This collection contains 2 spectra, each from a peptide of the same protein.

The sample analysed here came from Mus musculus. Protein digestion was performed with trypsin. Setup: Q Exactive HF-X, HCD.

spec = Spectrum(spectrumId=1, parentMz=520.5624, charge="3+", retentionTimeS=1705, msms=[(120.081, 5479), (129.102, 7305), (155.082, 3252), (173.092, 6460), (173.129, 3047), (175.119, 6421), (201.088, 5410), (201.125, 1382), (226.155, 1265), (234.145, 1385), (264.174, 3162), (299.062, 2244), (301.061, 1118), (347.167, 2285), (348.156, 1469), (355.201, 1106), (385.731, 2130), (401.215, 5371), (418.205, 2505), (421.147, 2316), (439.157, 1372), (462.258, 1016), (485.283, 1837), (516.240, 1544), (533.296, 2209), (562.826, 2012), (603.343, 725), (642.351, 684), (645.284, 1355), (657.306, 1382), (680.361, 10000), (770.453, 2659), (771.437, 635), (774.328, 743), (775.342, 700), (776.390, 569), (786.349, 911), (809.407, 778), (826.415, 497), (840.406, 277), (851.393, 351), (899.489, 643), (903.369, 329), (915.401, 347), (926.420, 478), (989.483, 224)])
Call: QRGWEEEEDPER (99%)
What each peak is:
175.119	y1+
401.215	y3+
516.240	y4+
645.284	y5+
774.328	y6+
903.369	y7+
657.306	b5+
786.349	b6+
915.401	b7+

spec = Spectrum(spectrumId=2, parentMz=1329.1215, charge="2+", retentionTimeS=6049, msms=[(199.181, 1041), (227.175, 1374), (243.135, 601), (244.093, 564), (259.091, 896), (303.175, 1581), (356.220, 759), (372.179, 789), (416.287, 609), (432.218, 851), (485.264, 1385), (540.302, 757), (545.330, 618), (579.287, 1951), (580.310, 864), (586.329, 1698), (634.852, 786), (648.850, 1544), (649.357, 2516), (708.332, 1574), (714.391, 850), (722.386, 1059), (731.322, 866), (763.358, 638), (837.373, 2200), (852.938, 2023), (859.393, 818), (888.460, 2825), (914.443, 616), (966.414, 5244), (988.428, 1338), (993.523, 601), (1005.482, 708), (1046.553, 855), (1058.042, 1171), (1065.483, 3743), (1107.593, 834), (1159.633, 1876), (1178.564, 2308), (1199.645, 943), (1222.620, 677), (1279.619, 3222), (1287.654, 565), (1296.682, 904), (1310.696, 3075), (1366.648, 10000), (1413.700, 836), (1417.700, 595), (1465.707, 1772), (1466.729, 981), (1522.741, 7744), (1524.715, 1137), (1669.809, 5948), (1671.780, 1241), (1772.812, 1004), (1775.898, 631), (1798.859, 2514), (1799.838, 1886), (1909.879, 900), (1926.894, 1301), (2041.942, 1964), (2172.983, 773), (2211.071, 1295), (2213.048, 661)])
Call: LLEEMDQEFGVSTLVEEEFEQR (99%)
What each peak is:
303.175	y2+
432.218	y3+
579.287	y4+
708.332	y5+
837.373	y6+
966.414	y7+
1065.483	y8+
1178.564	y9+
1279.619	y10+
1366.648	y11+
1465.707	y12+
1522.741	y13+
1669.809	y14+
1798.859	y15+
1926.894	y16+
2041.942	y17+
2172.983	y18+
227.175	b2+
356.220	b3+
485.264	b4+
731.322	b6+
859.393	b7+
988.428	b8+
1909.879	y16-NH3+
199.181	a2+
243.135	internal-LE
244.093	internal-DQ
259.091	internal-EE
372.179	internal-LEE

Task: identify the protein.
U4/U6.U5 tri-snRNP-associated protein 1 (Sart1, Q9Z315).

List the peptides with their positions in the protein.
LLEEMDQEFGVSTLVEEEFEQR (223-244), QRGWEEEEDPER (542-553).

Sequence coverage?
34 of 806 amino acid residues (4%).